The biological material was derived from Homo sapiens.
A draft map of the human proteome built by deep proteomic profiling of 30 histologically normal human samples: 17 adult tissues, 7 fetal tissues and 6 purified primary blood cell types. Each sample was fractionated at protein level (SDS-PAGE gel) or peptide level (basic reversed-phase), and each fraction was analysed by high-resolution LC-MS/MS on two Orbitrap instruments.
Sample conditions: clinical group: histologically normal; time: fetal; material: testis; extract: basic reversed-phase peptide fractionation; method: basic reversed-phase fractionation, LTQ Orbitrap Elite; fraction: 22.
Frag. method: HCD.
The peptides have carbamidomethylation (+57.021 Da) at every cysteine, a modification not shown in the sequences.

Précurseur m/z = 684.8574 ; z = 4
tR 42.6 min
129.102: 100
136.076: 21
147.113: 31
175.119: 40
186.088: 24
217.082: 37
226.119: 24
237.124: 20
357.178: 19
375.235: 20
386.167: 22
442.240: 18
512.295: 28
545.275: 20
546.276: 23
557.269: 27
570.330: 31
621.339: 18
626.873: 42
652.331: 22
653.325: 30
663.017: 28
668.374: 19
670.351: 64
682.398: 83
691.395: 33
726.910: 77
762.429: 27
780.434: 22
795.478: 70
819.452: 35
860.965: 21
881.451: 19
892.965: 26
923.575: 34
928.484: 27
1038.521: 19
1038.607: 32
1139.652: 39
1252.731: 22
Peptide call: ANKQDLPNAM[Oxidation]NAAEITDKLGLHSLR (prob. 99%)
Modified residues: oxidation on M10
Molecular formula: C115H194N36O39S
Calculated monoisotopic mass: 2735.4025 Da
Matched peaks:
682.398	y6
726.910	y13^2
795.478	y7
670.351	b6
626.873	y11^2
175.119	y1
1139.652	y10
217.082	internal-TD
819.452	y15^2
923.575	y8
691.395	y12^2
1038.607	y9
570.330	y10^2
653.325	b6-NH3
512.295	y4
928.484	y17^2
762.429	y14^2
557.269	b5
892.965	y16^2
186.088	b2
386.167	internal-NAAE
1252.731	y11
860.965	y16-CH4SO^2
375.235	y3
881.451	b8
357.178	internal-QDL
442.240	b4